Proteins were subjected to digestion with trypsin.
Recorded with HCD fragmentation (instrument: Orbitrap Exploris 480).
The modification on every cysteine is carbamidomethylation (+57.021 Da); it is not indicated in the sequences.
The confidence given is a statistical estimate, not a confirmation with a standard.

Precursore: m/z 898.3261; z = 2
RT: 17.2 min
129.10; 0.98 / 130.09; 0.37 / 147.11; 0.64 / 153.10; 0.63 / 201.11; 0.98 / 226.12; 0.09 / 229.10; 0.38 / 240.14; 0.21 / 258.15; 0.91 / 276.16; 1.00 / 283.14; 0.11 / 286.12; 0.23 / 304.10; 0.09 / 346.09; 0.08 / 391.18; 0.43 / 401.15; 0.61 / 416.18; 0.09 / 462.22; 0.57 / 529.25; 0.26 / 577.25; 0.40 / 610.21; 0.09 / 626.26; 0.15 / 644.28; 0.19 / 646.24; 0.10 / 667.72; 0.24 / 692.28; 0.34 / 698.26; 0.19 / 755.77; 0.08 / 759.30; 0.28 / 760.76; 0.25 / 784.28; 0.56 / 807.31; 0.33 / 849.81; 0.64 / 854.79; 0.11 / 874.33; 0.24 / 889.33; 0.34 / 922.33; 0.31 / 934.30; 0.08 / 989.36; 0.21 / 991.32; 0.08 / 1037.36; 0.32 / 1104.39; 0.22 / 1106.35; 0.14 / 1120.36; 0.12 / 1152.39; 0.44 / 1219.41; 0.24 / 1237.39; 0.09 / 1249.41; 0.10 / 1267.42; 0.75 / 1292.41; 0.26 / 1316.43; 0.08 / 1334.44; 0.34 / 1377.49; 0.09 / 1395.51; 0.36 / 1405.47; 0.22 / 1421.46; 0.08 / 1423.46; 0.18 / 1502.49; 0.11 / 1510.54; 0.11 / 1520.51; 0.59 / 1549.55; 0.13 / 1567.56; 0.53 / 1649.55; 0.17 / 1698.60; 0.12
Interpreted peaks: 147.11 y1 | 276.16 y2 | 391.18 y3 | 462.22 y4 | 577.25 y5 | 692.28 y6 | 807.31 y7 | 922.33 y8 | 1037.36 y9 | 1152.39 y10 | 1267.42 y11 | 1395.51 y12 | 698.26 y12^2+ | 1510.54 y13 | 755.77 y13^2+ | 1567.56 y14 | 784.28 y14^2+ | 1698.60 y15 | 849.81 y15^2+ | 229.10 b2 | 286.12 b3 | 401.15 b4 | 529.25 b5 | 644.28 b6 | 759.30 b7 | 874.33 b8 | 989.36 b9 | 1104.39 b10 | 1219.41 b11 | 610.21 b11^2+ | 1334.44 b12 | 667.72 b12^2+ | 1405.47 b13 | 1520.51 b14 | 760.76 b14^2+ | 1649.55 b15 | 129.10 y1-18 | 130.09 y1-17 | 258.15 y2-18 | 1249.41 y11-18 | 1377.49 y12-18 | 1549.55 y14-18 | 626.26 b6-18 | 1316.43 b12-18 | 1502.49 b14-18 | 201.11 a2 | 889.33 precursor-18^2+ | 304.10 MGD internal | 346.09 DDD internal | 416.18 GDKD internal
Match: PMGDKDDDDDDDADEK (prob. 99%)
Modifications: none; Chemical formula: C68H102N18O37S; Calculated mass: 1794.6374 Da; Precursor mass error: +0.1 ppm; Intensity explained: 88%; Cleavages seen: 15 of 15; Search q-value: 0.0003; Neutral mass: 1794.638 Da